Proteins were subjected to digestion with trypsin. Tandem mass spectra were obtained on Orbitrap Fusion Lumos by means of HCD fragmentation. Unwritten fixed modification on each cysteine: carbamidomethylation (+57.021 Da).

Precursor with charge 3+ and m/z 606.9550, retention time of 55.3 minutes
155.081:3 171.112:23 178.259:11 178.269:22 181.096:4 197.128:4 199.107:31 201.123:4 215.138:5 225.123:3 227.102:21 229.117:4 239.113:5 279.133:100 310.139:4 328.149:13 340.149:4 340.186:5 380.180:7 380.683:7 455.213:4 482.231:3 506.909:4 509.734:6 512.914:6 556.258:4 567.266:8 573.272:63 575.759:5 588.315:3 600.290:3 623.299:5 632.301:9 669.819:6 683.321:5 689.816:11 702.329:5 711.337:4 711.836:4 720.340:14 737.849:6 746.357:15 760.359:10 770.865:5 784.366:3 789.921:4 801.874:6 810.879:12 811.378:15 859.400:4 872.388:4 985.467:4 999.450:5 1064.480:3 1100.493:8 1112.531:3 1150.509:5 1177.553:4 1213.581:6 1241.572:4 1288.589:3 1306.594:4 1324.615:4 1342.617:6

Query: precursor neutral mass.
1817.843 Da, i.e. (m/z − 1.00728) × 3.

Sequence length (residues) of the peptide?
The peptide is 15 residues long.

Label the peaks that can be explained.
171.11 a2; 181.10 b2-H2O; 199.11 b2; 201.12 int LD-CO; 227.10 int PE; 229.12 int LD; 279.13 y2; 310.14 b3-H2O; 328.15 b3; 340.19 int PEL; 380.18 y3; 380.68 y6++; 455.21 int PELD; 482.23 int HDKT; 509.73 y8-NH3++; 556.26 b5; 573.27 y14+++; 575.76 y9++; 623.30 y5; 632.30 y10++; 683.32 int PELDLD; 689.82 y11++; 711.34 b12-H2O++; 711.84 b12-H2O++ 13C; 720.34 b12++; 737.85 y12-NH3++; 746.36 y12++; 760.36 y6; 770.87 b13++; 784.37 b7; 801.87 y13-H2O++; 810.88 y13++; 811.38 y13++ 13C; 859.40 y14++; 1150.51 y9

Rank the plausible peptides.
TPELDLDQFHDKTPY
Estimated confidence: almost certain
Also possible: none in contention